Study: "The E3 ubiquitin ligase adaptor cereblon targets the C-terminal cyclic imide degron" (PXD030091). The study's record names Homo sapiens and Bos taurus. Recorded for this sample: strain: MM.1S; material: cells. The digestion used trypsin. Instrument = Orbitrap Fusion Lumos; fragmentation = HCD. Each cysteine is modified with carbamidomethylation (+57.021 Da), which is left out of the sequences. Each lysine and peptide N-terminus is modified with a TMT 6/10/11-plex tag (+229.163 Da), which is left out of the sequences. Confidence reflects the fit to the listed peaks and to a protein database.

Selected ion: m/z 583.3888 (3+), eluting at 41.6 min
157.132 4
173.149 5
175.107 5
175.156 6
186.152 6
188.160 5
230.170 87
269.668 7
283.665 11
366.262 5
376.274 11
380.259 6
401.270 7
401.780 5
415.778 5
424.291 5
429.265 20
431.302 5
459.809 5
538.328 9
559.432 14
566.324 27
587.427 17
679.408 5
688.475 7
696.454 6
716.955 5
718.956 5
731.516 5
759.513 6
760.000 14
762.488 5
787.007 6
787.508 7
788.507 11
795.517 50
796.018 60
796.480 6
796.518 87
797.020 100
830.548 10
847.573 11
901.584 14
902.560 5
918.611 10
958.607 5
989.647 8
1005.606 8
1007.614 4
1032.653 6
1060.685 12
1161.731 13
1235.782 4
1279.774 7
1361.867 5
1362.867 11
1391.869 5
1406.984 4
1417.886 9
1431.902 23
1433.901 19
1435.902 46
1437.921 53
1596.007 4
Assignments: 230.170: cleaved tag; 376.274: y1; 380.259: b3^2; 415.778: b4^2; 424.291: y4^2; 459.809: y5^2; 559.432: a1; 587.427: b1; 688.475: b2; 731.516: a3; 759.513: b3; 830.548: b4; 847.573: y4; 901.584: b5; 918.611: y5; 958.607: b6; 989.647: y6; 1060.685: y7; 1161.731: y8
Peptide: KTAAAGGKK
Probability: 99%
Modified residues: only the fixed ones | Formula: C67[13C]16H146N16[15N]4O19 | Calculated mass: 1747.1491 Da | Mass error: -2.6 ppm | Bonds covered: 7 of 8